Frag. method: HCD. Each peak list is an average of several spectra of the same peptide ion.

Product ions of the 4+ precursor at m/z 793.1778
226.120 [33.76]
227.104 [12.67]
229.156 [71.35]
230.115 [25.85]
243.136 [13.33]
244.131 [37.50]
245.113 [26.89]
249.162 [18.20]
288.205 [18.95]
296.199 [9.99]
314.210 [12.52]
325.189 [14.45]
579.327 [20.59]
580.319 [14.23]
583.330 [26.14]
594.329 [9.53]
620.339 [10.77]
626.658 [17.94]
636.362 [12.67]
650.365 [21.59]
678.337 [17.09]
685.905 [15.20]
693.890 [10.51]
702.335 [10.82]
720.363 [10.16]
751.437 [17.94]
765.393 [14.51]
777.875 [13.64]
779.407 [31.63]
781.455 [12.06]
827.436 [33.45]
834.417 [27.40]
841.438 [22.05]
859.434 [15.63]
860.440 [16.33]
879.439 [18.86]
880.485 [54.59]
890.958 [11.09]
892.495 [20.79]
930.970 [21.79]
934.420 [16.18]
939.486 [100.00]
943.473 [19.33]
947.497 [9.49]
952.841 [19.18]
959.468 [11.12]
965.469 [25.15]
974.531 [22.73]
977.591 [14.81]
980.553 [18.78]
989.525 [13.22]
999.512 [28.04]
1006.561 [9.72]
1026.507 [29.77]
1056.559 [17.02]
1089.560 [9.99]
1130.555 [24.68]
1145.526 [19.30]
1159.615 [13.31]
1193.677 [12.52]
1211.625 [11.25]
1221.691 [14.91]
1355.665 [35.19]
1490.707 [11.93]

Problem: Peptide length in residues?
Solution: 29 residues in total.

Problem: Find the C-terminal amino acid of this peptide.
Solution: Arginine, i.e. R.

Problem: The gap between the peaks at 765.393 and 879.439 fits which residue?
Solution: The distance between the peaks is 114.046, which fits the residue mass of asparagine (N), 114.043.

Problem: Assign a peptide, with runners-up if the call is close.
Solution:
1. SIIPPGTTLLAEVPLLDNNGKFNGQYELR (99%)

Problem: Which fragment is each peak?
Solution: 939.486: y(16)++ | 1026.507: y(8) | 834.417: y(14)++ | 930.970: y(16)-NH3++ | 952.841: y(26)+++ | 288.205: y(2) | 879.439: y(7) | 626.658: y(16)+++ | 765.393: y(6) | 580.319: y(4) | 777.875: y(13)++ | 314.210: b(3) | 1193.677: b(12) | 1211.625: y(10) | 890.958: y(15)++ | 720.363: y(12)++ | 296.199: b(3)-H2O

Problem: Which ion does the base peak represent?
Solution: It is y(16)++ at m/z 939.486: the last 16 residues (PLLDNNGKFNGQYELR), charge 2+.